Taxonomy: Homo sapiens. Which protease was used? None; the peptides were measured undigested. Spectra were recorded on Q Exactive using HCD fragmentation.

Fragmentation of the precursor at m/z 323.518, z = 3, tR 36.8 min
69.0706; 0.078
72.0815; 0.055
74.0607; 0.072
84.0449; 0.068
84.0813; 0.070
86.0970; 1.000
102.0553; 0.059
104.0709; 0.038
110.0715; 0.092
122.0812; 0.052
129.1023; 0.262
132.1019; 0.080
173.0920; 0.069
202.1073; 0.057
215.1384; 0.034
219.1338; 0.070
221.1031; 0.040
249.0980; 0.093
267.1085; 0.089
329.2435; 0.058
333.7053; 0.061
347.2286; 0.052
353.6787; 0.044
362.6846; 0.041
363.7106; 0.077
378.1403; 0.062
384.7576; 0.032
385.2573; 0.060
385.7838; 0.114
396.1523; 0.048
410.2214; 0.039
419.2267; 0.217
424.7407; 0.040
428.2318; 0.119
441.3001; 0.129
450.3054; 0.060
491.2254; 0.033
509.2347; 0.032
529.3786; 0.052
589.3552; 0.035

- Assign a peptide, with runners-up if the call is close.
  EHELKLSI
Reliability: 0.85
Next best: IEHEIKSL 0.05
The evidence is split between these peptides.

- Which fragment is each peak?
  imm E-H2O	84.0449
imm K-NH3	84.0813
imm L/I	86.0970
a1+	102.0553
imm H	110.0715
y1+	132.1019
y2+	219.1338
b2-H2O+	249.0980
b2+	267.1085
b3-H2O+	378.1403
b3+	396.1523
b7-H2O++	410.2214
b7++	419.2267
b4-H2O+	491.2254
b4+	509.2347

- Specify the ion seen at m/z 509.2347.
  Peak at m/z 509.2347, assigned b4+: the first 4 residues (EHEL), charge 1+.